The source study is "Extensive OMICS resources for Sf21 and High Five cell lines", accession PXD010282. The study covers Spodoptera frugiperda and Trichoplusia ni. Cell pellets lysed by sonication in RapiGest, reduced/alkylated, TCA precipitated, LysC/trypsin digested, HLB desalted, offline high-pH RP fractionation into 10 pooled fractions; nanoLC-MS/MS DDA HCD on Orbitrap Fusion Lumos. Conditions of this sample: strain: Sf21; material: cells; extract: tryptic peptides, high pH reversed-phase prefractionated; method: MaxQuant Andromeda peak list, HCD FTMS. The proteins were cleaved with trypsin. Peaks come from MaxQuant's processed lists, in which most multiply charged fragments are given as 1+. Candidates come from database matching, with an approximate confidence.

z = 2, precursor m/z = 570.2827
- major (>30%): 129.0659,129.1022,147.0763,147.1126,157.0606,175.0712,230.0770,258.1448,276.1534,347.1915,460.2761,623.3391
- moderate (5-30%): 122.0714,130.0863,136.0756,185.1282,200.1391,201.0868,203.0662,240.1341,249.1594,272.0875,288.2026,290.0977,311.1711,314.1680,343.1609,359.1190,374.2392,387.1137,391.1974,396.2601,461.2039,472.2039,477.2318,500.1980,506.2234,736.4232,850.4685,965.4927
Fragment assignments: 147.1126 y1 | 276.1534 y2 | 347.1915 y3 | 460.2761 y4 | 623.3391 y5 | 736.4232 y6 | 850.4685 y7 | 965.4927 y8 | 175.0712 b2 | 290.0977 b3 | 129.1022 y1-H2O | 130.0863 y1-NH3 | 258.1448 y2-H2O | 157.0606 b2-H2O | 272.0875 b3-H2O | 387.1137 b4-NH3 | 500.1980 b5-NH3 | 147.0763 a2 | 185.1282 internal-LA | 201.0868 internal-AE | 203.0662 internal-SD | 230.0770 internal-DN | 314.1680 internal-LAE | 343.1609 internal-DNL | 391.1974 internal-NLY | 477.2318 internal-YLAE | 506.2234 internal-DNLY | 136.0756 immonium Y
Likeliest peptide: SSDNLYLAEK
ID confidence: 0.99
Modified residues: none | Theoretical neutral mass: 1138.5506 Da | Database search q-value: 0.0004 | Order not shown by the fragments: none